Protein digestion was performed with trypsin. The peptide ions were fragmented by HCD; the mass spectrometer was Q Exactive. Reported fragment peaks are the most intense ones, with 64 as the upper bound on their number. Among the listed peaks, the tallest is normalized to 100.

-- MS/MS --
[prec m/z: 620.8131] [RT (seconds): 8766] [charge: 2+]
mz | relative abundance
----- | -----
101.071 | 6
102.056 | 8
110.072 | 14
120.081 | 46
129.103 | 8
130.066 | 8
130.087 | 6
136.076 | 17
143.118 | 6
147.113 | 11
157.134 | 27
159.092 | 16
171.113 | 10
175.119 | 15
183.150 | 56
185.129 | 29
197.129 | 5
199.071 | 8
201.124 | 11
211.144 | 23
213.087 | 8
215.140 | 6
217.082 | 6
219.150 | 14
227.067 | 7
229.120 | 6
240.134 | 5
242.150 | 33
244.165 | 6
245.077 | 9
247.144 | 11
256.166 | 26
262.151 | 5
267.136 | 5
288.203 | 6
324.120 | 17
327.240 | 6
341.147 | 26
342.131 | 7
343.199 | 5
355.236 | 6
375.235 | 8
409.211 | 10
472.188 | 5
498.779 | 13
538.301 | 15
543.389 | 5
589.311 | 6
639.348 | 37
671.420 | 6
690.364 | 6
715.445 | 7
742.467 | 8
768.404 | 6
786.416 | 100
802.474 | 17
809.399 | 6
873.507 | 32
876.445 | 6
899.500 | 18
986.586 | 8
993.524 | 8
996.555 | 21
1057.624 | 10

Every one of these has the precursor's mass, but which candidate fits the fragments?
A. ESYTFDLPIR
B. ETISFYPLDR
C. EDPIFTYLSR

Result: C, EDPIFTYLSR. The counts of b and y ions that match are 3 for A, 1 for B and 11 for C.

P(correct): 99%
Peaks accounted for:
ion	m/z
y1+	175.119
y2+	262.151
y3+	375.235
y4+	538.301
y5+	639.348
y6+	786.416
y7+	899.500
y8+	996.555
y8++	498.779
b2+	245.077
b3+	342.131
y6-H2O+	768.404
b2-H2O+	227.067
b3-H2O+	324.120
a1+	102.056
a2+	217.082
Imm-F	120.081
Imm-Y	136.076